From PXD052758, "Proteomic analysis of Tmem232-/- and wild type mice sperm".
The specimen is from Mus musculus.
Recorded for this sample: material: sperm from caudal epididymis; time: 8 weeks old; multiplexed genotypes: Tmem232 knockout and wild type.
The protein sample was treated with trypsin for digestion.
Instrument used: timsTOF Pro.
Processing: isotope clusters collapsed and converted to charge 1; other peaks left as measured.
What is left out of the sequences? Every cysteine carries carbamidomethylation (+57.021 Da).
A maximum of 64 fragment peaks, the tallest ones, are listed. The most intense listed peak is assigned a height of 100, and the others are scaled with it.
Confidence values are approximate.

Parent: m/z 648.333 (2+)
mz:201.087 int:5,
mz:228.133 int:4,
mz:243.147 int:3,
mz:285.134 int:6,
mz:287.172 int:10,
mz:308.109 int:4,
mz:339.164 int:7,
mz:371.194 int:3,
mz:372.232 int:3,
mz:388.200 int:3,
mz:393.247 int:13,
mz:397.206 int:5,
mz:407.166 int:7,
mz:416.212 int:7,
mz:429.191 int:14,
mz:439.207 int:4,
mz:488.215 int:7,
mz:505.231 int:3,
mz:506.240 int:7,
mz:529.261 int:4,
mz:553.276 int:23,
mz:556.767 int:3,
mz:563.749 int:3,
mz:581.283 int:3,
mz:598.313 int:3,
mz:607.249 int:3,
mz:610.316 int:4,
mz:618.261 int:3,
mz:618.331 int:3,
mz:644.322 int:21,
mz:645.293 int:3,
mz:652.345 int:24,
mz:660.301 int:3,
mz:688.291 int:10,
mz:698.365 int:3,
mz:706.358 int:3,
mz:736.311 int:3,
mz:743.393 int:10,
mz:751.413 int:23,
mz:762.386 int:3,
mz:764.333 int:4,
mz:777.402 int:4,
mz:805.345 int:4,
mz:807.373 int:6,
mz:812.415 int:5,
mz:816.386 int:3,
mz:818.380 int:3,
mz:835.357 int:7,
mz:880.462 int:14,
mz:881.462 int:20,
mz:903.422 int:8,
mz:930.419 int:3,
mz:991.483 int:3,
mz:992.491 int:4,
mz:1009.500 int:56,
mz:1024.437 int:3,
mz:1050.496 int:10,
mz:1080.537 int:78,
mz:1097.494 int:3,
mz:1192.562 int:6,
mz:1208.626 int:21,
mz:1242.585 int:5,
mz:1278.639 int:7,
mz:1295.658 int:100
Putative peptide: SKAEEVVCFVK (confident)
Mods: only the fixed ones | Chemical formula: C57H94N14O18S | Monoisotopic mass: 1294.6591 Da | Cleavages seen: 9 of 10 | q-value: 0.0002 | Observed mass: 1294.651 Da
Explained peaks: 1295.66: parent | 1080.54: y9 | 1009.50: y8 | 652.35: y5 | 751.41: y6 | 553.28: y4 | 1208.63: y10 | 644.32: b6 | 880.46: y7 | 393.25: y3 | 743.39: b7 | 287.17: b3 | 1050.50: b9 | 903.42: b8 | 488.22: internal-EVVC | 506.24: internal-VVCF | 416.21: b4 | 201.09: internal-AE | 991.48: y8-18